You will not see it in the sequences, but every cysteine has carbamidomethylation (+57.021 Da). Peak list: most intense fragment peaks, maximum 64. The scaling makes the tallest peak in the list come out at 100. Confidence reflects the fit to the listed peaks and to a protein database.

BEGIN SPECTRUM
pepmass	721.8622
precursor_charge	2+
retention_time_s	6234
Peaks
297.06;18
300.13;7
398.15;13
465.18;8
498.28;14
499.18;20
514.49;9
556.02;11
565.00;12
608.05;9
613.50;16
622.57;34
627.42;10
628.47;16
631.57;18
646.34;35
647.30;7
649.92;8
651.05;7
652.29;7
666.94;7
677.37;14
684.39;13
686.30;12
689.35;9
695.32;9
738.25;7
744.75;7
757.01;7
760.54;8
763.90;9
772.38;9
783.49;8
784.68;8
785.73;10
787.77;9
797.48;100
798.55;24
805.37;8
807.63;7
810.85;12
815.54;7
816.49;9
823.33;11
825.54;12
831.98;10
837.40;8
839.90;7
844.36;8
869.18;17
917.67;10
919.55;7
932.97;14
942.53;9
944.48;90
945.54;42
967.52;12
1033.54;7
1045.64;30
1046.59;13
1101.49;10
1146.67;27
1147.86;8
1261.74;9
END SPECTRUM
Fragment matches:
mz,ion
297.06,y2
398.15,y3
499.18,y4
646.34,y5
816.49,y7
1101.49,y9
608.05,y10^2
498.28,b4
627.42,b5
684.39,b6
797.48,b7
944.48,b8
1045.64,b9
1146.67,b10
1261.74,b11
631.57,b11^2
647.30,y5 M+1
798.55,b7 M+1
1046.59,b9 M+1
1147.86,b10 M+1
Proposed sequence: DLLREGLFTTDY
Assignment confidence: very strong
Modifications: none | Theoretical neutral mass: 1441.7089 Da | Mass error: +0.6 ppm | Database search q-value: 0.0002 | Protein match: General negative regulator of transcription subunit 1 (not1, P87112) | Location: 206-217 | Species: Schizosaccharomyces pombe | Measured neutral mass: 1441.710 Da | Order taken from the database: D1-L2

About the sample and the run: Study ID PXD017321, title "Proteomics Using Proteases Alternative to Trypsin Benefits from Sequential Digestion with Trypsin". Sample from Schizosaccharomyces pombe OY26. The sample: strain: oy26; material: whole cell lysate; extract: in-gel digest with AspN. The protein sample was treated with Asp-N for digestion. Spectra from LTQ Orbitrap Elite, fragmentation method CID. MS2 resolution: low (0.5 m/z tolerance).